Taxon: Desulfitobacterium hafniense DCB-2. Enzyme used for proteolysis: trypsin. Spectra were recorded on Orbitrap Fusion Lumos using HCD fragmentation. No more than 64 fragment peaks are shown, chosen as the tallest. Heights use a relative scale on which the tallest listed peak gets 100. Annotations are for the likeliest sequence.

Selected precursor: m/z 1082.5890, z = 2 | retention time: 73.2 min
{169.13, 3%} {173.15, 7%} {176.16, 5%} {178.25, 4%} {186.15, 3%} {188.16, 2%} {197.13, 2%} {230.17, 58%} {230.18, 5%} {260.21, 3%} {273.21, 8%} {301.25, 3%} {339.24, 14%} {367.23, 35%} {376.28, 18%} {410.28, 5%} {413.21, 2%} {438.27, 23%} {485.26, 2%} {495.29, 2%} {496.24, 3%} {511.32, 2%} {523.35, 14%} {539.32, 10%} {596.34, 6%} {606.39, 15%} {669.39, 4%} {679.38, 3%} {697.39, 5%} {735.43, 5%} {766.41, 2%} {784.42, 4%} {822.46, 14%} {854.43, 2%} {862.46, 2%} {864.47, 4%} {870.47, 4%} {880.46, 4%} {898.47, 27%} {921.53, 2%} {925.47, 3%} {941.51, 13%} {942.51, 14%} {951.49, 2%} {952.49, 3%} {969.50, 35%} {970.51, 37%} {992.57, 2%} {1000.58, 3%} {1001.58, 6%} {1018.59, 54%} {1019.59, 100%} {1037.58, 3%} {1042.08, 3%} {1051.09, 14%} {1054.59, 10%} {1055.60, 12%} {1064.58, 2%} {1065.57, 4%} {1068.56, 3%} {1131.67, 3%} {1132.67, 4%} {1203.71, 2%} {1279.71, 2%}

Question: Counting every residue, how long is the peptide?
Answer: Number of residues: 16.

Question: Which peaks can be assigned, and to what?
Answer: 376.28 y1, 523.35 y2, 367.23 b1, 438.27 b2, 539.32 b3, 596.34 b4, 697.39 b5, 784.42 b6, 898.47 b7, 969.50 b8, 485.26 b8^2, 606.39 y3-CH4SO, 735.43 y4-CH4SO, 822.46 y5-CH4SO, 921.53 y6-CH4SO, 1018.59 y7-CH4SO, 1131.67 y8-CH4SO, 679.38 b5-H2O, 766.41 b6-H2O, 880.46 b7-H2O, 951.49 b8-H2O, 1064.58 b9-H2O, 339.24 a1, 410.28 a2, 511.32 a3, 669.39 a5, 870.47 a7, 941.51 a8, 413.21 internal-PVSE, 230.17 intact tag, 942.51 a8+i, 952.49 b8-H2O+i, 970.51 b8+i, 1132.67 y8-CH4SO+i

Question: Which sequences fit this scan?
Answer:
1) (tmt)-HATGTSNAIPVSEM(ox)FK(tmt) (confidence 0.99)